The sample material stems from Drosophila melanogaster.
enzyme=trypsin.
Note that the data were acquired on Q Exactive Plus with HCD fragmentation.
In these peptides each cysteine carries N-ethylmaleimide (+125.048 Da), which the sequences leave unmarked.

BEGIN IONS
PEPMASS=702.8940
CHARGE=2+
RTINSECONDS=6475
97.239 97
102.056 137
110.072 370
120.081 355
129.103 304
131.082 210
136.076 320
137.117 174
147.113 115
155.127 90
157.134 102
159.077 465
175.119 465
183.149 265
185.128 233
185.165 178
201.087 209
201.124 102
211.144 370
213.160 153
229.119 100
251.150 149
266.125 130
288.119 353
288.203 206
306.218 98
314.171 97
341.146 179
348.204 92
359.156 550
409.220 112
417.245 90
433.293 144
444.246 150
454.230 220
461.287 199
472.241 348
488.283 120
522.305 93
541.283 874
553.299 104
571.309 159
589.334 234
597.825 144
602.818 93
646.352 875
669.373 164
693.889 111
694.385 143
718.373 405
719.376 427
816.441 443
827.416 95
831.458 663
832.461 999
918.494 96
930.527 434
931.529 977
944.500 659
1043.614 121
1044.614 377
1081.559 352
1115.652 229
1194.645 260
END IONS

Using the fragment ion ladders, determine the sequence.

The precursor is at m/z 702.8940, its charge is 2+, and its neutral mass is 1403.773 Da.

Starting from water plus a proton (19.018), the y series reads from the C-terminus:
y1 175.119: +156.101 = R
y3 409.220: +234.101 = tentatively A + Y, or F + S, or H + P, order unknown
y4 522.305: +113.085 = L/I
y5 669.373: +147.068 = F
y6 816.441: +147.068 = F
y7 944.500: +128.059 = Q
y8 1081.559: +137.059 = H
y9 1194.645: +113.086 = L/I
The whole peptide (MH+) lies 210.14 above the last y ion, matching tentatively L/I + P, order unknown

b-ion series, N-terminus onward, starting at 1.007 (a proton):
b2 211.144: +210.137 = tentatively L/I + P, order unknown
b4 461.287: +250.143 = tentatively H + L/I, order unknown

Partial sequence: {210.137}LHQFFL{234.101}R. Mass does not tell L from I, so L stands for either.

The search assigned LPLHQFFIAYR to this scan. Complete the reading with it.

LP weighs 210.137, for the gap of 210.137.
AY weighs 234.100, for the gap of 234.101.
Its calculated mass is 1403.771 Da, and the precursor gives 1403.773.

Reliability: secure, 99%
Identified fragments: y1 at 175.119; y3 at 409.220; y4 at 522.305; y5 at 669.373; y6 at 816.441; y7 at 944.500; y8 at 1081.559; y8^2+ at 541.283; y9 at 1194.645; y9^2+ at 597.825; y10^2+ at 646.352; b2 at 211.144; b4 at 461.287; b3-H2O at 306.218; a2 at 183.149; a4 at 433.293; p-H2O^2+ at 693.889; p-NH3^2+ at 694.385; internal IA-CO at 157.134; internal IA at 185.128; internal LH at 251.150; internal HQ at 266.125; internal PLH at 348.204; imm(H) at 110.072; imm(F) at 120.081; imm(Y) at 136.076
Probably mixed in: SAEALVLETAEIR, 2+, precursor 701.39. Ions: b2 at 159.077; b3 at 288.119; y2 at 288.203; b4 at 359.156; y3 at 417.245; b5 at 472.241; y4 at 488.283; b6 at 571.309; y5 at 589.334; y6 at 718.373; y7 at 831.458; y8 at 930.527; y9 at 1043.614